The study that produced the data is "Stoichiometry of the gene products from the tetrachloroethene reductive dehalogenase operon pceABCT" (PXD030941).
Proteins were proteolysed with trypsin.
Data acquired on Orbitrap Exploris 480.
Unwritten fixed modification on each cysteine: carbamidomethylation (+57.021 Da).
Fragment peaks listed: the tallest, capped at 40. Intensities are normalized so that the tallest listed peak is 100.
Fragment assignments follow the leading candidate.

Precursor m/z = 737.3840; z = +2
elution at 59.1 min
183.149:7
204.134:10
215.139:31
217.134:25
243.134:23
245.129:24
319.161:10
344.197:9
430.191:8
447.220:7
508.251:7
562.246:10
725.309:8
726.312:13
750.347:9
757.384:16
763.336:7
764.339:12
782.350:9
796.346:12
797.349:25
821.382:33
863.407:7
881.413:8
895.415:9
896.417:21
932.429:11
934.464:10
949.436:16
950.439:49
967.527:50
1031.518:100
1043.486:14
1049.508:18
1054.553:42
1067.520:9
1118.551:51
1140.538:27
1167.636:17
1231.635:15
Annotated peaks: [(215.139, "a2"), (243.134, "b2"), (750.347, "y6"), (757.384, "y7-CH4SO"), (821.382, "y7"), (934.464, "y8"), (967.527, "y9-CH4SO"), (1031.518, "y9"), (1054.553, "y10-CH4SO"), (1118.551, "y10"), (1167.636, "y11-CH4SO"), (1231.635, "y11")]
Assignment: EIISPIAM[Oxidation]EEGLR
ID confidence: confident, 99%
Modified residues: oxidation on M8; Explained intensity: 50%; Backbone bonds with an ion: 6 of 12; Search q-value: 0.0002; Precursor neutral mass: 1472.753 Da; Termini: one end was not made by the enzyme; Order not shown by the fragments: E1-I2, M8-R13